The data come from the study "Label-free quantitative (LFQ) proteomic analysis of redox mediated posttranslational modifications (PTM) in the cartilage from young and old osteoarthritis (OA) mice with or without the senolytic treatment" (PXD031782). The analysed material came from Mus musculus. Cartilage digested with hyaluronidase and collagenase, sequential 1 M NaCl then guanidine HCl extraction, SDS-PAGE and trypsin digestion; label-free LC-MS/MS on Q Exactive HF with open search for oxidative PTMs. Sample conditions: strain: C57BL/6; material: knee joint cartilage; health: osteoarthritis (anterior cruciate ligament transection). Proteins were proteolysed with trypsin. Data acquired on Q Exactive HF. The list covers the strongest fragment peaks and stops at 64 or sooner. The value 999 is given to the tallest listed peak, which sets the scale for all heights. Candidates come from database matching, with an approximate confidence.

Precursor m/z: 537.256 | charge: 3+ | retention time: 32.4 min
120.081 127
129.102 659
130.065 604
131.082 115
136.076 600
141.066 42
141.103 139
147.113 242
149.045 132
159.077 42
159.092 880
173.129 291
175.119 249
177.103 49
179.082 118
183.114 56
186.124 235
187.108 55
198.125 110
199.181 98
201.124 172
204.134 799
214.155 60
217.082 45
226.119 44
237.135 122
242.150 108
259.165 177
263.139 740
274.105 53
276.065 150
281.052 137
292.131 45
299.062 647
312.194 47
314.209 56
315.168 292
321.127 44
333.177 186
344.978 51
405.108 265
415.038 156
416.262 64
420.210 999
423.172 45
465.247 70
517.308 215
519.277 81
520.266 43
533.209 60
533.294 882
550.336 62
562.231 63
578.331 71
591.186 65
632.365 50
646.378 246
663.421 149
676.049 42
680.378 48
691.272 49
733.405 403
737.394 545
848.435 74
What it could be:
1) [+57.0215]-TKC[+57.0215]DEWSIISEGK | very likely, 85%
Mods: carbamidomethylation on the N-terminus and carbamidomethylation on C3
Calculated mass: 1608.7454 Da
Residues whose order the peaks leave open: K2-D4
Annotated peaks: y4 420.210, y5 533.294, immonium W 159.092, y2 204.134, y1-H2O 129.102, y7 733.405, y3-H2O 315.168, internal C[+57.0215]DE 405.108, y6 646.378, y1 147.113, y2-H2O 186.124, y3 333.177, a1 131.082, internal C[+57.0215]DEW 591.186, b4 562.231, internal SII 314.209, y2-NH3 187.108, internal SEG 274.105, b5 691.272, b1 159.077